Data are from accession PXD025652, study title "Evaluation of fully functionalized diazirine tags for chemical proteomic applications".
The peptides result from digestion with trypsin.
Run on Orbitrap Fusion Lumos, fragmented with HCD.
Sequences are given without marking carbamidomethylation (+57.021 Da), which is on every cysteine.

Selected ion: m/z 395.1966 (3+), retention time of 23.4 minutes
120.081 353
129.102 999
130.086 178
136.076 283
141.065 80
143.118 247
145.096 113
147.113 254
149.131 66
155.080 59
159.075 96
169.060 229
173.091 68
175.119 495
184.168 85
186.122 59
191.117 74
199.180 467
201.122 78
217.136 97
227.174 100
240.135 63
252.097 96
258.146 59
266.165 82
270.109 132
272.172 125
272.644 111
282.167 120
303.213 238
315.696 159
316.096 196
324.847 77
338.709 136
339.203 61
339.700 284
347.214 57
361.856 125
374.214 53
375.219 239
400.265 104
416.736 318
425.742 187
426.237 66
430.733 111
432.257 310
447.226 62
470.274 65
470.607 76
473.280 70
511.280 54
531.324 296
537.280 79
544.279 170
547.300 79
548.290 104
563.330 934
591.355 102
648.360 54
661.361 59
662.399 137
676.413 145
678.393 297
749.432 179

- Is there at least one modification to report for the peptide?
  Yes, report oxidation on M3.

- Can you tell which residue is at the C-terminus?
  Arginine, R.

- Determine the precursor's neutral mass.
  It is 1182.568 Da, since (m/z − 1.00728) × 3 gives that value.

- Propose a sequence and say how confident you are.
  EGM[+15.9949]TAFVEKR [very high]

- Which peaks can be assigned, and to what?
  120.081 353 imm F
129.102 999 unknown
130.086 178 unknown
136.076 283 unknown
141.065 80 unknown
143.118 247 unknown
145.096 113 unknown
147.113 254 unknown
149.131 66 unknown
155.080 59 unknown
159.075 96 a2
169.060 229 b2-18
173.091 68 unknown
175.119 495 y1
184.168 85 unknown
186.122 59 unknown
191.117 74 unknown
199.180 467 unknown
201.122 78 unknown
217.136 97 unknown
227.174 100 unknown
240.135 63 unknown
252.097 96 unknown
258.146 59 unknown
266.165 82 y4^2
270.109 132 b3-64
272.172 125 unknown
272.644 111 unknown
282.167 120 unknown
303.213 238 y2
315.696 159 unknown
316.096 196 b3-18
324.847 77 unknown
338.709 136 unknown
339.203 61 unknown
339.700 284 y5^2
347.214 57 unknown
361.856 125 unknown
374.214 53 unknown
375.219 239 y6^2
400.265 104 unknown
416.736 318 y7-18^2
425.742 187 y7^2
426.237 66 unknown
430.733 111 unknown
432.257 310 y3
447.226 62 internal-AFVE
470.274 65 unknown
470.607 76 unknown
473.280 70 unknown
511.280 54 unknown
531.324 296 y4
537.280 79 unknown
544.279 170 unknown
547.300 79 unknown
548.290 104 unknown
563.330 934 unknown
591.355 102 unknown
648.360 54 unknown
661.361 59 y5-17
662.399 137 unknown
676.413 145 unknown
678.393 297 y5
749.432 179 y6

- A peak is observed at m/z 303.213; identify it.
  m/z 303.213: y2, the last 2 residues (KR), charge 1+.